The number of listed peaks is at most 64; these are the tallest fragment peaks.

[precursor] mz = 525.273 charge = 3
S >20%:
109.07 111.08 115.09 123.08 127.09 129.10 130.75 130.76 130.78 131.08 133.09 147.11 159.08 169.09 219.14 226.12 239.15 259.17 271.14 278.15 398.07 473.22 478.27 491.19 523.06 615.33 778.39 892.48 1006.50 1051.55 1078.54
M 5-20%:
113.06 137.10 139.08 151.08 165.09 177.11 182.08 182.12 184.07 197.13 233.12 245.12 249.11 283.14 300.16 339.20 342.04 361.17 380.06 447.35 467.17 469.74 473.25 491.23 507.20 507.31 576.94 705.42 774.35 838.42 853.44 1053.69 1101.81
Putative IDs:
* TGPQLADLYHSLMK 99%
Mods: none
Molecular formula: C70H112N18O21S
Theoretical neutral mass: 1572.7970 Da
Matched intensity: 22%
Backbone bonds with an ion: 7 of 13
Protein: Enolase 1 (ENO1, P00924)
Residues: 275-288
Organism: Saccharomyces cerevisiae
Assignments:
y1-H2O+: 129.10
y6+: 778.39
y1+: 147.11
y5+: 615.33
b2+: 159.08
a2+: 131.08
y4+: 478.27
y8+: 1006.50
b10-H2O+: 1078.54
y2+: 278.15

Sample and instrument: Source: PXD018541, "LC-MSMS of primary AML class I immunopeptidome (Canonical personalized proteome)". In terms of species, the sample is from Homo sapiens. The study sought tumor-specific antigens for an anti-leukemia vaccine by deep profiling of MHC class I-presented peptides from primary acute myeloid leukemia samples of 19 patients. Immunopeptidomes were searched against personalized canonical proteomes derived from each patient's RNA sequencing. One patient sample was expanded as a xenograft tumor in immunodeficient mice. Note that the peptides were measured with no protease digestion. Tandem mass spectra were obtained on Q Exactive HF.